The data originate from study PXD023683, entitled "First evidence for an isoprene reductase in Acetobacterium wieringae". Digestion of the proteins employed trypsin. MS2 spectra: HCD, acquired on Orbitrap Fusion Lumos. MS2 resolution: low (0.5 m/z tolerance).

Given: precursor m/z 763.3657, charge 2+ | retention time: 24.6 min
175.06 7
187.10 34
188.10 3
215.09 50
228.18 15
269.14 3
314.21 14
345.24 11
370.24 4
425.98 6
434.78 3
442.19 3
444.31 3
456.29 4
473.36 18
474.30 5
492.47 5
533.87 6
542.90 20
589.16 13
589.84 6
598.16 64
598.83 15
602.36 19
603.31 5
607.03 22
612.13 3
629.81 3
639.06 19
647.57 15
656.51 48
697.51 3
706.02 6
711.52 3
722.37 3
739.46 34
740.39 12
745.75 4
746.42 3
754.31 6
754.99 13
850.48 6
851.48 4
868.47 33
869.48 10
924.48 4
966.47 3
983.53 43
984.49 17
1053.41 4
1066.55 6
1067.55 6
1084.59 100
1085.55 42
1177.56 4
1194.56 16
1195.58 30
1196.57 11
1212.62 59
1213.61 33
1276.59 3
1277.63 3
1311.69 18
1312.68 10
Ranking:
- DVVQTDEHEQGLR [99%]
Mods: none | Molecular formula: C62H100N20O25 | Precursor mass error: -0.0 ppm | Matched intensity: 79% | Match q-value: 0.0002 | Observed mass: 1524.717 Da | Order taken from the database: G11-L12
Fragment ions: y1 175.06 | a2 187.10 | b2 215.09 | b3 314.21 | y3 345.24 | y6^2 370.24 | y7^2 434.78 | b4 442.19 | y4-NH3 456.29 | y4 473.36 | y4 M+1 474.30 | y8^2 492.47 | y9^2 542.90 | y5 602.36 | y5 M+1 603.31 | y10^2 607.03 | y11-H2O^2 647.57 | y11^2 656.51 | y12^2 706.02 | y6-NH3 722.37 | y6 739.46 | y6 M+1 740.39 | y7-H2O 850.48 | y7 868.47 | y7 M+1 869.48 | b8 924.48 | y8-NH3 966.47 | y8 983.53 | y8 M+1 984.49 | b9 1053.41 | y9-H2O 1066.55 | y9 1084.59 | y9 M+1 1085.55 | y10-H2O 1194.56 | y10-NH3 1195.58 | y10-NH3 M+1 1196.57 | y10 1212.62 | y10 M+1 1213.61 | y11 1311.69 | y11 M+1 1312.68